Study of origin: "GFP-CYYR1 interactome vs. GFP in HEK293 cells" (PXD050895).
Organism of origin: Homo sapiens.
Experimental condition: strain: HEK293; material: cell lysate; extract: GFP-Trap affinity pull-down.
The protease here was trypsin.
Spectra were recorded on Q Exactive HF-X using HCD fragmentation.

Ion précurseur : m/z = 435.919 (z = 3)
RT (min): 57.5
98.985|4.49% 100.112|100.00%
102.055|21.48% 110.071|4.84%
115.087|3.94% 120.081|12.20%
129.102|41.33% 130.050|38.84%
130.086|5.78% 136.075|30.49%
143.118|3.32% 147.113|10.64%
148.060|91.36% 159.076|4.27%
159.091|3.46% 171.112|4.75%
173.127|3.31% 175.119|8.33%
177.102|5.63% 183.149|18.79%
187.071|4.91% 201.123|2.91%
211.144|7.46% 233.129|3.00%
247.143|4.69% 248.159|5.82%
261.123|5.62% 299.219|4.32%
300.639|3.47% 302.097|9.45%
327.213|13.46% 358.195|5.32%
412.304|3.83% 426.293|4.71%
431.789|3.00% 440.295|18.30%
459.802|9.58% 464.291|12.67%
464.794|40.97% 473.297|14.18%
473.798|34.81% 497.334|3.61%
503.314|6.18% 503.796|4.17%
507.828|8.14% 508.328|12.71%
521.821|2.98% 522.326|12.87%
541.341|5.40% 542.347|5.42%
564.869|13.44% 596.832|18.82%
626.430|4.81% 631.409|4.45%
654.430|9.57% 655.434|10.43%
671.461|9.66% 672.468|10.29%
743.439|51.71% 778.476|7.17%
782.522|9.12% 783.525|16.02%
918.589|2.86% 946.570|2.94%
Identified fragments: 147.113 = y1 +K; 248.159 = y2 +T; 503.314 = y5 +GVV; 631.409 = y6 +K; 778.476 = y7 +F; 503.796 = y9^2 +DI; 596.832 = y11^2 +GE; 171.112 = b2 +LG; 129.102 = y1-H2O; 130.086 = y1-NH3; 143.118 = a2; 102.055 = E immonium; 120.081 = F immonium
Peptide: LGEDIFKGVVTK
ID confidence: highly likely, 90%
PTMs: none
Formula: C60H100N14O18
Backbone bonds with an ion: 8 of 11
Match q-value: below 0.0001
Taxon: Homo sapiens
Order taken from the database: D4-I5, G8-V10